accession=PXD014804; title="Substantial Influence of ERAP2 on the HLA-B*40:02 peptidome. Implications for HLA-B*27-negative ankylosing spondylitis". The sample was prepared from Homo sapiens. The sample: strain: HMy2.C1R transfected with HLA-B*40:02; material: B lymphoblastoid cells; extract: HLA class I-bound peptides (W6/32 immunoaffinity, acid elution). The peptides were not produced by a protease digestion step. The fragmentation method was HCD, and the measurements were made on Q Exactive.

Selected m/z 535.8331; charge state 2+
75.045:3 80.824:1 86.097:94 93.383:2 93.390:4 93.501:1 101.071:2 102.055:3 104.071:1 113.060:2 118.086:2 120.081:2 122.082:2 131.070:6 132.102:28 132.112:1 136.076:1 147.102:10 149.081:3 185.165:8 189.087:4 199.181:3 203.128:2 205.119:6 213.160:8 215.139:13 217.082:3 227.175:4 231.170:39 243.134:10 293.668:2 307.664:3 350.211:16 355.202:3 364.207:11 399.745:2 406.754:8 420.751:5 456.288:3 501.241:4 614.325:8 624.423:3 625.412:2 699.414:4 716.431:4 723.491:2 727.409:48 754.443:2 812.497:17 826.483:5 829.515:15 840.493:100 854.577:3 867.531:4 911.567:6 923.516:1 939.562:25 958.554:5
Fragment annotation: 840.493 -> b7 | 86.097 -> Imm-L/I | 727.409 -> b6 | 231.170 -> y2 | 132.102 -> y1 | 939.562 -> b8 | 812.497 -> a7 | 364.207 -> b6²⁺ | 614.325 -> b5 | 213.160 -> y2-H2O | 911.567 -> a8 | 420.751 -> b7²⁺ | 699.414 -> a6 | 501.241 -> b4 | 189.087 -> a2 | 227.175 -> internal-LL | 307.664 -> b5²⁺ | 854.577 -> y7 | 199.181 -> internal-LL-CO | 217.082 -> b2 | 355.202 -> b6-H2O²⁺ | 102.055 -> Imm-E | 101.071 -> Imm-Q
What it could be:
  SEQRLLIVL: 99%
Mods: none
Elemental formula: C48H87N13O14
Calculated mass: 1069.6495 Da
Share of listed intensity explained: 74%
Cleavages seen: 6 of 8
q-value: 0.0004
From protein: Exocyst complex component 2 (EXOC2, Q96KP1)
Observed mass: 1069.652 Da